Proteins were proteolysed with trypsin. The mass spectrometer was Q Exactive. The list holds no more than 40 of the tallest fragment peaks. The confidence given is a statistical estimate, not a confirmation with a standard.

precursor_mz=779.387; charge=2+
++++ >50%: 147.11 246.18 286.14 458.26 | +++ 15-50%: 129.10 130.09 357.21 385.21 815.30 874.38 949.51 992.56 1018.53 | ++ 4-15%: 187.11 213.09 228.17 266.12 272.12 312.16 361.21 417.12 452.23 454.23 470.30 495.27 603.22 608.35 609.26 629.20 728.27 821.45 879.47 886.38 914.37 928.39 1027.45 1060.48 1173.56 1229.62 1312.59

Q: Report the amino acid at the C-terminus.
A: K (lysine).

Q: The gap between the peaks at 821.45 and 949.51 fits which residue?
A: The gap equals 128.06 and corresponds to glutamine (Q), which has a residue mass of 128.06.

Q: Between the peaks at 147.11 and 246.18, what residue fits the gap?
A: The separation is 99.07, consistent with valine (V) at residue mass 99.07.

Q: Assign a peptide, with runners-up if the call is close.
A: LGDVISVHQC[Trioxidation]PDVK
ID confidence: highly likely, 90%

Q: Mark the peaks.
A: 129.10 y1-H2O, 130.09 y1-NH3, 147.11 y1, 187.11 SV internal, 213.09 PD internal, 228.17 y2-H2O, 246.18 y2, 266.12 HQ internal, 272.12 GDV internal, 286.14 b3, 312.16 PDV internal, 357.21 a4, 361.21 y3, 385.21 b4, 417.12 HQC[Trioxidation] internal, 452.23 SVHQ internal, 458.26 y4, 609.26 y5, 821.45 b8, 874.38 y7, 949.51 b9, 1060.48 y9, 1173.56 y10, 1312.59 b12

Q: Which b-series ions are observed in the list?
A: b3, b4, b8, b9 and b12.

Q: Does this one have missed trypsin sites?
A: No missed sites.